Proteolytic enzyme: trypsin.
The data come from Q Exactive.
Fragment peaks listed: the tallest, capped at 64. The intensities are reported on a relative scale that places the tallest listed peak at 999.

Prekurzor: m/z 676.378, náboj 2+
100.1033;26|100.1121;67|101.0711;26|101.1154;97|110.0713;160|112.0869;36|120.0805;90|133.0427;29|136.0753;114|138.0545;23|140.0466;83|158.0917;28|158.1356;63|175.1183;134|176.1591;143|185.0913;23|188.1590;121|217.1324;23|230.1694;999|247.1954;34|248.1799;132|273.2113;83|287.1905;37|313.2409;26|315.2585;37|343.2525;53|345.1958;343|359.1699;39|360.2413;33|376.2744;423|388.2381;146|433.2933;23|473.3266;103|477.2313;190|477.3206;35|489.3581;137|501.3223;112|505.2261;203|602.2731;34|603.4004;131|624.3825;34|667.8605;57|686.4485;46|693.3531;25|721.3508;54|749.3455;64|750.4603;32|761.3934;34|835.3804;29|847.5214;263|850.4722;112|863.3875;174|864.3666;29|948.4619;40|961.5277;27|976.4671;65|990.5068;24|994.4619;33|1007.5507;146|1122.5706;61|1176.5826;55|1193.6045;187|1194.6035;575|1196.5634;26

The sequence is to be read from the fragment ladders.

A precursor at m/z 676.378 with charge 2+ means a neutral mass of 1350.741 Da.

Here is the y series, read from the C-terminus and starting from water plus a proton (19.018):
y1 376.2744: +357.2566 = K(+229.16)
y2 489.3581: +113.0837 = L/I
y3 603.4004: +114.0423 = N
y5 847.5214: +244.1210 = a gap consistent with F + P, or L/I + M
y6 1007.5507: +160.0293 = C(+57.02)
Spacing between the final y ion and MH+: 344.20 = D with the terminal +229.16

b series from the N-terminal end, starting value H+ (1.007):
b1 345.1958: +344.1885 = D with the terminal +229.16
b2 505.2261: +160.0303 = C(+57.02)
b3 602.2731: +97.0470 = P
b4 749.3455: +147.0724 = F
b5 863.3875: +114.0420 = N
b6 976.4671: +113.0796 = L/I
Last b ion to MH+ minus water: 357.27 = K(+229.16)

Match: [+229.1629]-DC[+57.0215]PFNLK[+229.1629], calculated mass 1350.737 Da. These steps cannot tell L from I.

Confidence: 99%
Annotated peaks:
230.1694 intact tag
376.2744 y1
345.1958 b1
847.5214 y5
505.2261 b2
477.2313 a2
863.3875 b5
1007.5507 y6
489.3581 y2
603.4004 y3
120.0805 imm F
976.4671 b6
749.3455 b4
667.8605 parent-NH3²⁺
721.3508 a4
359.1699 int. PFN
602.2731 b3
133.0427 imm C(cam)